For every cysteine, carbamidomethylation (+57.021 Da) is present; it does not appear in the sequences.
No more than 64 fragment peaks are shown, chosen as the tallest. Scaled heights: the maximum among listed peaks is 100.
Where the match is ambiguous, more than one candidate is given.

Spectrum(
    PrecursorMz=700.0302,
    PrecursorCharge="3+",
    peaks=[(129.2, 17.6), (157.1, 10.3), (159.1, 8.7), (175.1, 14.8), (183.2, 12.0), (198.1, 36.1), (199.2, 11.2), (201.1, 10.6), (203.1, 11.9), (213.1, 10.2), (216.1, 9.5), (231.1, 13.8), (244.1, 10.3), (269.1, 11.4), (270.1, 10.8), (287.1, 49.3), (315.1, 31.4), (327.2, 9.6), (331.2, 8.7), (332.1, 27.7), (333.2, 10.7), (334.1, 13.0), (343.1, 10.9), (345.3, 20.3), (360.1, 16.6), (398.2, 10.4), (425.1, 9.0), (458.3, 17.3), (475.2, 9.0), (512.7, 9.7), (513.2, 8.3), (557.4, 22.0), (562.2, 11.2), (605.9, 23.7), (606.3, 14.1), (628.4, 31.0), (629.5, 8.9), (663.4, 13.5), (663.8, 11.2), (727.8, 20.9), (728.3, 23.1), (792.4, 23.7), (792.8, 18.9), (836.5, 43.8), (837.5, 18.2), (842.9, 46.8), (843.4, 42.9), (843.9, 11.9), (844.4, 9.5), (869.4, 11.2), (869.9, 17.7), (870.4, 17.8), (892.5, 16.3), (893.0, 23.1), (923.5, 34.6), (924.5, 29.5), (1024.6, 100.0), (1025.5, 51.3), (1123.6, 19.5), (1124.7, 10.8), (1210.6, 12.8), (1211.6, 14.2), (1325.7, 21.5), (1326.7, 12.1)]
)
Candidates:
- ASGVVTEEDSVTSHAAVIGLR, 99%
Elemental formula: C88H148N26O33
Error: -0.7 ppm
Explained intensity: 63%
Source protein: Pyruvate kinase (Tery_2926, Q110I2)
Protein positions: 529-549
Order not fixed by the main ion series: A1-S2, H14-A15, G19-L20
Matched peaks:
ion	m/z
y(1)	175.1
y(3)	345.3
y(4)	458.3
y(5)	557.4
y(6)	628.4
y(8)	836.5
y(9)	923.5
y(10)	1024.6
y(10)^2+	512.7
y(11)	1123.6
y(12)	1210.6
y(12)^2+	605.9
y(13)	1325.7
y(13)^2+	663.4
y(14)^2+	728.3
y(15)^2+	792.4
y(16)^2+	842.9
y(17)^2+	893.0
b(2)	159.1
b(3)	216.1
b(4)	315.1
y(1)-H2O	157.1
y(3)-H2O	327.2
b(3)-H2O	198.1
b(9)-H2O	870.4
a(4)	287.1
y(11)^2+ or y(16)^3+	562.2
y(6) 13C	629.5
y(8) 13C	837.5
y(10) 13C	1025.5
y(11) 13C	1124.7
y(13) 13C	1326.7

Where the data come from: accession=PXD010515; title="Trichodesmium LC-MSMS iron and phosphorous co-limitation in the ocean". The sample was obtained from Trichodesmium erythraeum IMS101. Proteins extracted, embedded in polyacrylamide tube gel, reduced, alkylated, trypsin digested, peptides extracted; label-free LC-MS/MS on Orbitrap Fusion. For digestion, trypsin was used. Run on Orbitrap Fusion. The fragment scans are low resolution (about ±0.5 m/z).